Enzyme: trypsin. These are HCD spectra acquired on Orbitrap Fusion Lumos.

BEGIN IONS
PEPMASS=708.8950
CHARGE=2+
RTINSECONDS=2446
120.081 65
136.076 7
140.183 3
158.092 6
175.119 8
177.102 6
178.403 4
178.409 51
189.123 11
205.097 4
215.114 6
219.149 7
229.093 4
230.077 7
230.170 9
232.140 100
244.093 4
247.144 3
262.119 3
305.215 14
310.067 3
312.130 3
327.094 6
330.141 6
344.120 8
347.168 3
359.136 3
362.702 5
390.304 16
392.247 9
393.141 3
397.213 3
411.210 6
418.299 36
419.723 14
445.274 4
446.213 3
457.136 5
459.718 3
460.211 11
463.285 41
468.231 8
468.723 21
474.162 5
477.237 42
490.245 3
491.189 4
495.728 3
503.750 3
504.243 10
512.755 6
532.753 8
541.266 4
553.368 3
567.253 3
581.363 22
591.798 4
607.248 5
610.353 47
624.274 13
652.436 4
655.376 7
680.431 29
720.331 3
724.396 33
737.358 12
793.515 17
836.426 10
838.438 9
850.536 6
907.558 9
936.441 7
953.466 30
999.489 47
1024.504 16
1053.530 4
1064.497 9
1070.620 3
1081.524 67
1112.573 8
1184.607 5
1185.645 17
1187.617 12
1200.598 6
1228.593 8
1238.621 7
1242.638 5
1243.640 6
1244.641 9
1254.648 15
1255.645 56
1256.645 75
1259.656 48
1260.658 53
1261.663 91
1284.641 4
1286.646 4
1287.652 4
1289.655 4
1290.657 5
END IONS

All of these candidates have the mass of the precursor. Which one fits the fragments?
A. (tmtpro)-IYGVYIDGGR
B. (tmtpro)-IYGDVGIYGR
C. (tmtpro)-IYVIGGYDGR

C; (tmtpro)-IYVIGGYDGR. Matches among the b and y ions: 7 for A, 7 for B and 16 for C.

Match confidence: 0.99
Peak annotations: y2 at 232.140 | y9 at 999.489 | b1 at 418.299 | b3 at 680.431 | b2 at 581.363 | b4 at 793.515 | b8 at 1185.645 | a1 at 390.304 | tag ion at 305.215 | y6 at 624.274 | y7 at 737.358 | y8 at 836.426 | b6 at 907.558 | y1 at 175.119 | immonium Y at 136.076 | y1-NH3 at 158.092 | y2-NH3 at 215.114 | b5 at 850.536 | y3-NH3 at 330.141 | y6-NH3 at 607.248 | a3 at 652.436 | y3 at 347.168 | y5 at 567.253 | GGYD internal at 393.141 | a2 at 553.368 | y7-NH3 at 720.331 | b7 at 1070.620